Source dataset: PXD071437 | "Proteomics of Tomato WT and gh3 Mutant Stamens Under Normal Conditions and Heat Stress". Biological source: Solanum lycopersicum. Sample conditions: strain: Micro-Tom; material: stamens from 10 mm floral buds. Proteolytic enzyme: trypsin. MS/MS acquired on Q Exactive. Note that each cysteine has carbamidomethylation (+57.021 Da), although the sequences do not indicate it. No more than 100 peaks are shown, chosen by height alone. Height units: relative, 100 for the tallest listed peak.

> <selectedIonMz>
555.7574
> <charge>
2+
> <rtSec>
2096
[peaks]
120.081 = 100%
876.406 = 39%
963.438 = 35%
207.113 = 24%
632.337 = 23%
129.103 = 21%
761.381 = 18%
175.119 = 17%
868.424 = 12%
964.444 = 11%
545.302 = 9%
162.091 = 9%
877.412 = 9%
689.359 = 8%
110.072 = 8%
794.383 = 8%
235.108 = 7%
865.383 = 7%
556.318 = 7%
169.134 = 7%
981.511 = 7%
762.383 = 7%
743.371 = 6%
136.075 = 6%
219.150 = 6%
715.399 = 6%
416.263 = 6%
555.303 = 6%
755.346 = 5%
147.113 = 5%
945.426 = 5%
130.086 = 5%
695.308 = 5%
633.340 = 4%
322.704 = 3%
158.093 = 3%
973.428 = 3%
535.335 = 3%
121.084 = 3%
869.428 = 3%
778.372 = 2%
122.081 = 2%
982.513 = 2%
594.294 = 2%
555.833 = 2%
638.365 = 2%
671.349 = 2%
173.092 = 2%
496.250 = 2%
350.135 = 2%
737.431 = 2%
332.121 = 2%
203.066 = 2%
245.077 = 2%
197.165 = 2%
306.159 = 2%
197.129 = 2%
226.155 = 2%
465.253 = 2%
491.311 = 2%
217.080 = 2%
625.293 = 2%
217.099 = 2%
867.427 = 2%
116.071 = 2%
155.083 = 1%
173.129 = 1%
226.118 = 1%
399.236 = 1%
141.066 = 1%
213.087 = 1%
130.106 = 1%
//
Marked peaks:
120.081: imm F
121.084: imm F isotope
158.093: y1-NH3
175.119: y1
203.066: int. SD
207.113: a2
217.099: b2-H2O
235.108: b2
245.077: int. DE
332.121: b3-H2O
350.135: b3
399.236: y3-NH3
416.263: y3
545.302: y4
632.337: y5
633.340: y5 isotope
743.371: y6-H2O
761.381: y6
762.383: y6 isotope
876.406: y7
877.412: y7 isotope
945.426: y8-H2O
963.438: y8
964.444: y8 isotope
Rank 1: FSDESEQLR (confident, 99%)
PTMs: none
Mass error: +1.2 ppm
Intensity explained: 63%
Cleavages seen: 7 of 8
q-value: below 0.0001
Source protein: RRM domain-containing protein (A0A3Q7HFB7)
Position in protein: 222-230
Residues whose order the peaks leave open: Q7-L8